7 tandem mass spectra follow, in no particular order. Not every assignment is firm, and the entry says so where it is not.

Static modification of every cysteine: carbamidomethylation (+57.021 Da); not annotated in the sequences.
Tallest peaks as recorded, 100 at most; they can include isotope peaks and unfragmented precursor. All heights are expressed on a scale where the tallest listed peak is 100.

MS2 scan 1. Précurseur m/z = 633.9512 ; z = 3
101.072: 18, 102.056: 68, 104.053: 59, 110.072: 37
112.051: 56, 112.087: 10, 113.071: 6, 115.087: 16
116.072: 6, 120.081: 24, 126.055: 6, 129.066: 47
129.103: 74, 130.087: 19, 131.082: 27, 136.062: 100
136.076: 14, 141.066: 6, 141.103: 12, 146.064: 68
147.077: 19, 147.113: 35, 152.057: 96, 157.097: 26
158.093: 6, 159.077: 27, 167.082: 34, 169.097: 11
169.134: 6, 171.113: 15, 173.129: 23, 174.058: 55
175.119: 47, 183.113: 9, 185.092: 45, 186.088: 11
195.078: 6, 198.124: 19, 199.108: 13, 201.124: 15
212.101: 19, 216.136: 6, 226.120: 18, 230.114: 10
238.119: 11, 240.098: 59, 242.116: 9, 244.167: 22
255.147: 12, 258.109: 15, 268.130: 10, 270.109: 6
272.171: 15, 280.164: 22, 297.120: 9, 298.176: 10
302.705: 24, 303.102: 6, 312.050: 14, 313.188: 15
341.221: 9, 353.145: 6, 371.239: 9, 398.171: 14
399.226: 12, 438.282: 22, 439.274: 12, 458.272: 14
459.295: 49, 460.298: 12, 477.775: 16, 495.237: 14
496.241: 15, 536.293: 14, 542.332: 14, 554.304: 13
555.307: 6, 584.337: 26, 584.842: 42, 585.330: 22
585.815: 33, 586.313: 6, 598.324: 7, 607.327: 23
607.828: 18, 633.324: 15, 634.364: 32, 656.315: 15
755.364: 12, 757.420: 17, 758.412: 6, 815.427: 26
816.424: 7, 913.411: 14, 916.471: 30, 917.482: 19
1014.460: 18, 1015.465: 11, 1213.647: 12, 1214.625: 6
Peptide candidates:
  [Acetyl]-MEQGTPSITGSET[Phospho]PSKK (0.95)
PTMs: acetylation on the N-terminus and phosphorylation on T13
Molecular formula: C75H127N20O33PS
Intensity explained: 34%
Organism: Neurospora crassa
Peak assignments:
101.072 Q immonium
102.056 E immonium
104.053 M immonium
129.103 y_1-H2O
130.087 y_1-NH3
146.064 a_1
147.113 y_1
174.058 b_1
280.164 int(PSI-H2O)
298.176 int(PSI)
303.102 b_2
313.188 int(PSK)
399.226 int(TPSI)
459.295 y_4
460.298 y_4 iso1
542.332 y_5-H3PO4
607.327 y_12-H3PO4 2+
607.828 y_12-H3PO4 2+ iso1
656.315 y_12 2+
758.412 y_7-H3PO4
815.427 y_8-H3PO4
816.424 y_8-H3PO4 iso1
913.411 y_8
916.471 y_9-H3PO4
917.482 y_9-H3PO4 iso1
1014.460 y_9
1015.465 y_9 iso1
1213.647 y_12-H3PO4

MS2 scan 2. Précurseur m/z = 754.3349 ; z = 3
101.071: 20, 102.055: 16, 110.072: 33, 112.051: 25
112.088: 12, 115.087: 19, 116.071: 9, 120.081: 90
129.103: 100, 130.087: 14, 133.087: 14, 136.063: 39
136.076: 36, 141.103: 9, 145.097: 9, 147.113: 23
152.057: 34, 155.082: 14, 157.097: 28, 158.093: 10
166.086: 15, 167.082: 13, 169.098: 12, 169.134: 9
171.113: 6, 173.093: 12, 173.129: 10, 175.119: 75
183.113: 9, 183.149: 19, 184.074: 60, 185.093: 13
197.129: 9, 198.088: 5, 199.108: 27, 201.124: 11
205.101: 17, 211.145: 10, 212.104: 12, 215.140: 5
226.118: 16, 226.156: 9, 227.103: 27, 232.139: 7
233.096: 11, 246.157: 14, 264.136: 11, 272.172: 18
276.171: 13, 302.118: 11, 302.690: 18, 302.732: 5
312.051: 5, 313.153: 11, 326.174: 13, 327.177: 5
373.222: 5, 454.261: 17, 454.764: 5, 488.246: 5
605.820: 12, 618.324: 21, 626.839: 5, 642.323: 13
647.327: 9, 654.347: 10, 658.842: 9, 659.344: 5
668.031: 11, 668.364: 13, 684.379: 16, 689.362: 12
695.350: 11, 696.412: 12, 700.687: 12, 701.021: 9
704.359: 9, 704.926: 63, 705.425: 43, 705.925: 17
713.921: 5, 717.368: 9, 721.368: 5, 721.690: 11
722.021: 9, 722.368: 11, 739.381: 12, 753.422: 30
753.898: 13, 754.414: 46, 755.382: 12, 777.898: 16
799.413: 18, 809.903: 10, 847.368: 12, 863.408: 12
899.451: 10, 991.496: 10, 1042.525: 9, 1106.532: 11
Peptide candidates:
  TMS[Phospho]DKTSNPLDKDQM[Oxidation]QGLR (0.75)
Peak assignments:
101.071 Q immonium
112.088 R-NH3 immonium
158.093 y_1-NH3
175.119 y_1
205.101 a_2
233.096 b_2
302.118 b_3-H3PO4
626.839 y_11-CH4SO 2+
658.842 y_11 2+
659.344 y_11 2+ iso1
684.379 y_6-CH4SO
721.690 prec-H3PO4 3+
722.021 prec-H3PO4 3+ iso1
777.898 y_14-CH4SO 2+
799.413 y_7-CH4SO
809.903 y_14 2+
847.368 b_8-H3PO4
863.408 y_7
991.496 y_8
1106.532 y_9

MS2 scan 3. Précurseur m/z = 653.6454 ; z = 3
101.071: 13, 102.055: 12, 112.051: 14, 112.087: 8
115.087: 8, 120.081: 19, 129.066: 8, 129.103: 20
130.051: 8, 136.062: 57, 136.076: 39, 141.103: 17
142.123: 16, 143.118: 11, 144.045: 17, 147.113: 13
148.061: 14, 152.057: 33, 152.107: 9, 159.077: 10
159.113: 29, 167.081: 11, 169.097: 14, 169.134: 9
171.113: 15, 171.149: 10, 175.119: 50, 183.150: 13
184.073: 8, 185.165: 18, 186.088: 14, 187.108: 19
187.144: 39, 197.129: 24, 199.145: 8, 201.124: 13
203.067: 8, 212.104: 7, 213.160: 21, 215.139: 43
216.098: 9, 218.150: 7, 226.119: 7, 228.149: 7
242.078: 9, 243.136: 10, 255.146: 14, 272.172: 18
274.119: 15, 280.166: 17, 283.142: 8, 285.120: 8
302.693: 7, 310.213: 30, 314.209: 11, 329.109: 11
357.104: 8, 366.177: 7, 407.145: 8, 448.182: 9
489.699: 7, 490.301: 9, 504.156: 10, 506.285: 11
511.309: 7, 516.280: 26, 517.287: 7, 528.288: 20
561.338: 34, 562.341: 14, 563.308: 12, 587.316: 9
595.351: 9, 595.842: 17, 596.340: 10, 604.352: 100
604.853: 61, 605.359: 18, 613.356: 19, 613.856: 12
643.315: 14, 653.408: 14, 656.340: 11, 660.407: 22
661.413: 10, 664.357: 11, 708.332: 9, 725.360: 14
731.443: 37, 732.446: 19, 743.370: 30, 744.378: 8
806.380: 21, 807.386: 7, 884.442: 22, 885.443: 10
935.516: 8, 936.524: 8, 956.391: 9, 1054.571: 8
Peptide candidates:
  LTLVVTNS[Phospho]PLSS[Phospho]APNSAK (0.65)
  LTLVVTNS[Phospho]PLS[Phospho]SAPNSAK (0.15)
Organism: Neurospora crassa
Peak assignments for the first candidate:
129.103 y_1-H2O
147.113 y_1
187.144 a_2
197.129 b_2-H2O
201.124 y_2-NH3
215.139 b_2
218.150 y_2
310.213 b_3-H2O
516.280 y_5
517.287 y_5 iso1
587.316 y_6
656.340 y_7-H3PO4
743.370 y_8-H3PO4
744.378 y_8-H3PO4 iso1

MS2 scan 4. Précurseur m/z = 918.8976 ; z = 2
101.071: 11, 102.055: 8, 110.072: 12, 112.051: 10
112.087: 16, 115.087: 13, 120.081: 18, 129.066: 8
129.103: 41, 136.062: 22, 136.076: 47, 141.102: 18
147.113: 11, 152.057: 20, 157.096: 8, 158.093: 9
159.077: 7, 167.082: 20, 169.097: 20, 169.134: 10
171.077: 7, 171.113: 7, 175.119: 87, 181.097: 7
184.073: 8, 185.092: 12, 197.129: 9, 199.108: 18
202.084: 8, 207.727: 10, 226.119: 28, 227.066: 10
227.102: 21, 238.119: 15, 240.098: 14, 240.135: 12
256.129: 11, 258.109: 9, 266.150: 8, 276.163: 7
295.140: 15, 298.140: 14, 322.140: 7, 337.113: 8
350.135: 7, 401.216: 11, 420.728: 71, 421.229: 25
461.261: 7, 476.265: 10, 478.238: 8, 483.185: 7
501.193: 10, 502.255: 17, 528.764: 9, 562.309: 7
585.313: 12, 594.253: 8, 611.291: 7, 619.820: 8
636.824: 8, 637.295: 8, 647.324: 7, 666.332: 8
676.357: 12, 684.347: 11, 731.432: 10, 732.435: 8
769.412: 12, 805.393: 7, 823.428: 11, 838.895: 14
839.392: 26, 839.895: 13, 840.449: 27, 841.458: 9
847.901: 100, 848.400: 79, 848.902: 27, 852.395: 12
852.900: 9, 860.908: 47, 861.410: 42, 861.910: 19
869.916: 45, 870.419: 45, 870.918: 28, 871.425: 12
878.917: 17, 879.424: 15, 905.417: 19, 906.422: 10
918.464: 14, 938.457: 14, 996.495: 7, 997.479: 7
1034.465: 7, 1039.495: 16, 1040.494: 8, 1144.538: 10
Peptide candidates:
  [Gln->pyro-Glu]-QSSNTS[Phospho]LTDFNTFRR (0.95)
PTMs: cyclisation to pyroglutamate on the N-terminus and phosphorylation on S6
Molecular formula: C74H114N23O30P
Intensity explained: 27%
Organism: Neurospora crassa
Peak assignments:
101.071 Q immonium
112.087 R-NH3 immonium
120.081 F immonium
158.093 y_1-NH3
171.077 a_2
175.119 y_1
258.109 a_3
461.261 y_3-NH3
478.238 y_7 2+
483.185 b_5-H2O
501.193 b_5
528.764 y_8 2+
562.309 y_4-NH3
585.313 y_9 2+
619.820 y_10-H3PO4 2+
676.357 y_5-NH3
823.428 y_6-NH3
840.449 y_6
841.458 y_6 iso1
869.916 prec-H3PO4 2+
870.419 prec-H3PO4 2+ iso1
870.918 prec-H3PO4 2+ iso2
871.425 prec-H3PO4 2+ iso3
938.457 y_7-NH3
1039.495 y_8-NH3
1040.494 y_8-NH3 iso1

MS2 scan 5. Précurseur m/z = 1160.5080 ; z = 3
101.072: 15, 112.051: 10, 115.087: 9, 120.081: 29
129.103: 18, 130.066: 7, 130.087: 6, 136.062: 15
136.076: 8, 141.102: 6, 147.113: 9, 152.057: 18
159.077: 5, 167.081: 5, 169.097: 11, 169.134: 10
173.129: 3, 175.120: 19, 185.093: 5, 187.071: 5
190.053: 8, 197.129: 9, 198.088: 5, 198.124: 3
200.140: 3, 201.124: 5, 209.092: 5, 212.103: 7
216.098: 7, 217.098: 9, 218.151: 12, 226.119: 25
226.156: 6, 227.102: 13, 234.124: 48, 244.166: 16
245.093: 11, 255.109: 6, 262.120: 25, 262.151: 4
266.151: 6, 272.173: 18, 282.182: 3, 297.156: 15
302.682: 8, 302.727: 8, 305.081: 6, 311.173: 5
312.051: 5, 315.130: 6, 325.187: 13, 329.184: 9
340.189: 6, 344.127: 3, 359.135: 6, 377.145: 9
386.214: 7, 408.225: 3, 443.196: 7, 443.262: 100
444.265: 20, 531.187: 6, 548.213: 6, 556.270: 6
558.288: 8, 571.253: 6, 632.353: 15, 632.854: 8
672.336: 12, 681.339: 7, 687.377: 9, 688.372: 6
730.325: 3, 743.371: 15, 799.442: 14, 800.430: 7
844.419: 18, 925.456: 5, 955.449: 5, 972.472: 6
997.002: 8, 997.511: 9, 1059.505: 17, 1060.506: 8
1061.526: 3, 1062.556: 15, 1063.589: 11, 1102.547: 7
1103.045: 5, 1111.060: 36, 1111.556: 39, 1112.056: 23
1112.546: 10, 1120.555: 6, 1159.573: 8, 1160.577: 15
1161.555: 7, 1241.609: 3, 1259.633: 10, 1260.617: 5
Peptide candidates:
  NFDNGPSGSNEGHQNLSGQS[Phospho]ISLSQTANDPQAK (0.40)
  NFDNGPSGSNEGHQNLS[Phospho]GQSISLSQTANDPQAK (0.30)
  NFDNGPSGSNEGHQNLSGQSIS[Phospho]LSQTANDPQAK (0.05)
  NFDNGPS[Phospho]GSNEGHQNLSGQSISLSQTANDPQAK (0.05)
Organism: Neurospora crassa
Peak assignments for the first candidate:
101.072 Q immonium
120.081 F immonium
129.103 y_1-H2O
130.087 y_1-NH3
147.113 y_1
200.140 y_2-H2O
201.124 y_2-NH3
218.151 y_2
234.124 a_2
245.093 b_2-NH3
262.120 b_2
297.156 int(PQA)
329.184 y_3-NH3
359.135 b_3-H2O
377.145 b_3
443.262 y_4
444.265 y_4 iso1
531.187 b_5-NH3
548.213 b_5
558.288 y_5
672.336 y_6
743.371 y_7
844.419 y_8
955.449 y_9-NH3
972.472 y_9
1059.505 y_10
1060.506 y_10 iso1
1241.609 y_12-H2O
1259.633 y_12

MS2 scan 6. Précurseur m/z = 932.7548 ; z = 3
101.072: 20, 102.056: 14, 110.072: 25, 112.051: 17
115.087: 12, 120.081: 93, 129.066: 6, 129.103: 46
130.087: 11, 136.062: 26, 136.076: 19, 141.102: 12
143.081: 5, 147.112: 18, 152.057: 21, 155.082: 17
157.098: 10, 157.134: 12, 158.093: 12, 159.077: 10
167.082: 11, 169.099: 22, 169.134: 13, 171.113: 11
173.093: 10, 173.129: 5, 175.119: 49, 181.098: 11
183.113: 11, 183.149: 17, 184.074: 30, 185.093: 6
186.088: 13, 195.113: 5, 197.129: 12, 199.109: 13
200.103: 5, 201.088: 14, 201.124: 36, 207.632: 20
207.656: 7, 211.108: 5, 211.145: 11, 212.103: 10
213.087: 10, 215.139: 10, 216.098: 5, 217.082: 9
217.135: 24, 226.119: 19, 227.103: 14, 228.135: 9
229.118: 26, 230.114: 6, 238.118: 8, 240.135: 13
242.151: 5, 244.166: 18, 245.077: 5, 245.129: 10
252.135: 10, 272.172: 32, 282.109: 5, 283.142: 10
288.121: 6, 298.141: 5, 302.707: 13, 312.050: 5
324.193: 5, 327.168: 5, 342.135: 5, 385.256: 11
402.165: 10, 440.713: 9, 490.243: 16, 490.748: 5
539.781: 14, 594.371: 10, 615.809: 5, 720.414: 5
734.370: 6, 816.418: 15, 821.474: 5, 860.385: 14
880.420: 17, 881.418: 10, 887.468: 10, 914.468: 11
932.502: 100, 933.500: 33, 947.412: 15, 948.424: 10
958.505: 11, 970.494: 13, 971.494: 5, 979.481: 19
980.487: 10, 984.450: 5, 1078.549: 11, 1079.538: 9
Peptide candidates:
  HISDIANEVVTSAEVSVSGGS[Phospho]DNEATK (0.50)
  HISDIANEVVTSAEVSVS[Phospho]GGSDNEATK (0.25)
  HISDIANEVVTSAEVSVSGGSDNEAT[Phospho]K (0.05)
Organism: Neurospora crassa
Peak assignments for the first candidate:
102.056 E immonium
110.072 H immonium
129.103 y_1-H2O
130.087 y_1-NH3
147.112 y_1
440.713 b_8 2+
490.243 b_9 2+
490.748 b_9 2+ iso1
539.781 b_10 2+
860.385 y_9-H3PO4
880.420 b_8
881.418 b_8 iso1
947.412 y_10-H3PO4
979.481 b_9
980.487 b_9 iso1
1078.549 b_10

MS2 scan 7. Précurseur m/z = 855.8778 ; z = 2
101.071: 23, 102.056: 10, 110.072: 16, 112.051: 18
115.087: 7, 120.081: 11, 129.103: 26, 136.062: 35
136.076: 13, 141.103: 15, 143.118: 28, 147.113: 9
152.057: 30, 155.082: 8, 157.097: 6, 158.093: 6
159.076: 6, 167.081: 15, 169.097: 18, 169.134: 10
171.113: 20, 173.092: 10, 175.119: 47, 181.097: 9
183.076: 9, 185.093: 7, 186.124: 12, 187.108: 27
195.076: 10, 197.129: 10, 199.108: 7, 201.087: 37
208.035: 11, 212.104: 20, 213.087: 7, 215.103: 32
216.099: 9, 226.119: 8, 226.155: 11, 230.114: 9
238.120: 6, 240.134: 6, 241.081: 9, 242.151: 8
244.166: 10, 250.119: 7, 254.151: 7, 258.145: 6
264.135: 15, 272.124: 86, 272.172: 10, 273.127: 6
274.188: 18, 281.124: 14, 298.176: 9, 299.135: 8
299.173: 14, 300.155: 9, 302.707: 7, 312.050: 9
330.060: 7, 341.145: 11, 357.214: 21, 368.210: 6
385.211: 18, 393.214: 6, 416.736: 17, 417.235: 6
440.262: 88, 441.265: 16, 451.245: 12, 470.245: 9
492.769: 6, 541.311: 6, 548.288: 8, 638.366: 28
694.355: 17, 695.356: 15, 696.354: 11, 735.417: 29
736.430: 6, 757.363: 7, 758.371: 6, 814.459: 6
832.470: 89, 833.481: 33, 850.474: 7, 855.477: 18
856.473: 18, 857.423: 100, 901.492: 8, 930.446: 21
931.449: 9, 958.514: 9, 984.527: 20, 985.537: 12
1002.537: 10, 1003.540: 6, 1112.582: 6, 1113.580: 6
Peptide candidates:
  DVGIQTS[Phospho]PPPTPS[Phospho]VR (0.55)
  DVGIQTS[Phospho]PPPT[Phospho]PSVR (0.20)
  DVGIQT[Phospho]SPPPTPS[Phospho]VR (0.15)
  DVGIQT[Phospho]SPPPT[Phospho]PSVR (0.05)
Organism: Neurospora crassa
Peak assignments for the first candidate:
101.071 Q immonium
158.093 y_1-NH3
175.119 y_1
187.108 a_2
215.103 b_2
272.124 b_3
273.127 b_3 iso1
274.188 y_2
299.173 int(GIQ)
357.214 a_4
368.210 y_7-H3PO4 2+
385.211 b_4
393.214 int(PPPT)
416.736 y_8-H3PO4 2+
417.235 y_8-H3PO4 2+ iso1
440.262 y_4-H3PO4
441.265 y_4-H3PO4 iso1
541.311 y_5-H3PO4
638.366 y_6-H3PO4
735.417 y_7-H3PO4
832.470 y_8-H3PO4
930.446 y_8
931.449 y_8 iso1

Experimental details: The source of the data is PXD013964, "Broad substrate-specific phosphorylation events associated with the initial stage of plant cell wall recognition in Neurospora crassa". Derived from Neurospora crassa. The study asks how Neurospora crassa changes protein phosphorylation in the first minutes after sensing plant cell wall-related sugars. Sucrose-grown wild-type mycelium was starved briefly, then shifted for 2 min to D-galacturonic acid plus L-rhamnose, D-glucose, D-xylose, cellobiose or glucomannodextrins, or kept for 1 h without carbon, with 4 biological replicates. Global proteome and IMAC-enriched phosphoproteome were measured label-free. Digestion of the proteins employed trypsin. The mass spectrometer was Q Exactive.